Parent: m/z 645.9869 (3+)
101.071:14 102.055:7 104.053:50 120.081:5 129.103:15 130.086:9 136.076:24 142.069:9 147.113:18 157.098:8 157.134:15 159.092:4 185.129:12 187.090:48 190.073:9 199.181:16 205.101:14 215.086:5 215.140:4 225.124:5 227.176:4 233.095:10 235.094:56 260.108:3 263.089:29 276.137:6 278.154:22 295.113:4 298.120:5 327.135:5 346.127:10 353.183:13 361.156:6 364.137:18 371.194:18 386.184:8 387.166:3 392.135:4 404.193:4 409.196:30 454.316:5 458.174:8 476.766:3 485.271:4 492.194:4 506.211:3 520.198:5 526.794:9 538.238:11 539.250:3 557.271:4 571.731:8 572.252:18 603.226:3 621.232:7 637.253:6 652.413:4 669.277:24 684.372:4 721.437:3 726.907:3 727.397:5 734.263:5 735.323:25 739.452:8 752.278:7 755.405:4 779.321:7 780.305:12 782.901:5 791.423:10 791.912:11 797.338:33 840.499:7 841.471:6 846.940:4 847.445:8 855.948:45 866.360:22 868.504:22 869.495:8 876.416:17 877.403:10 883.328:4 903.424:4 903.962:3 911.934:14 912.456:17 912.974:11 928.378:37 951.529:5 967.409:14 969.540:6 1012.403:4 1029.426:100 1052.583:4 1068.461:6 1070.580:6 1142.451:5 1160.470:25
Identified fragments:
ion	m/z
imm E	102.06
imm M	104.05
y1-H2O	129.10
y1-NH3	130.09
imm Y	136.08
y1	147.11
a2	157.13
b2	185.13
y3 2+	205.10
y2	278.15
y3	409.20
b4	454.32
int MYY	458.17
b9-NH3 2+	476.77
b9 2+	485.27
b10-H2O 2+	526.79
y4	572.25
b6	652.41
b7-H2O	721.44
y5	735.32
b7	739.45
y6	866.36
y14 2+	876.42
y15-NH3 2+	903.42
y15 2+	911.93
b9-H2O	951.53
y7	967.41
b9	969.54
b10-H2O	1052.58
y8	1068.46
b10	1070.58
Top candidate: LALRPTSETTMYYMMK
Chance of being right: 0.99
Could also be: none
Mods: none; Monoisotopic mass: 1934.9304 Da; Error: +4.4 ppm; Share of listed intensity explained: 33%; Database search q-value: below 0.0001; Protein match: Proline--tRNA ligase (proS, Q6LZD3); Position in protein: 96-111; Protein's organism: Methanococcus maripaludis; Observed mass: 1934.939 Da
Likely interfering peptide: MMTMQMEMMK, 2+, precursor 646.26. Ions: b2 263.09, b3 364.14, y4 538.24, y5 669.28, y6 797.34, y7 928.38, y8 1029.43, y9 1160.47

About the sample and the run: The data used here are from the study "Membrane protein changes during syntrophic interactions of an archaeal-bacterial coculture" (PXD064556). Organisms in this study: Nitratidesulfovibrio vulgaris str. Hildenborough and Methanococcus maripaludis S2. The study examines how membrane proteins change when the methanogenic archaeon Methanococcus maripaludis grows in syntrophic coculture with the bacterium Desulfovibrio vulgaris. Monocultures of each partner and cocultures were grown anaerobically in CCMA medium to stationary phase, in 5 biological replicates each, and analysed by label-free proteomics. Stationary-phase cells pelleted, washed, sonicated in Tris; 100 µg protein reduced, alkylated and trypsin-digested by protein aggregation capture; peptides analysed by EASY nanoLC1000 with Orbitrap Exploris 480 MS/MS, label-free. The sample: treatment: monoculture; material: whole cells; medium: CCMA medium, anaerobic, 37 °C; time: stationary phase. Enzyme: trypsin. Tandem mass spectra were obtained on Orbitrap Exploris 480 by means of HCD fragmentation.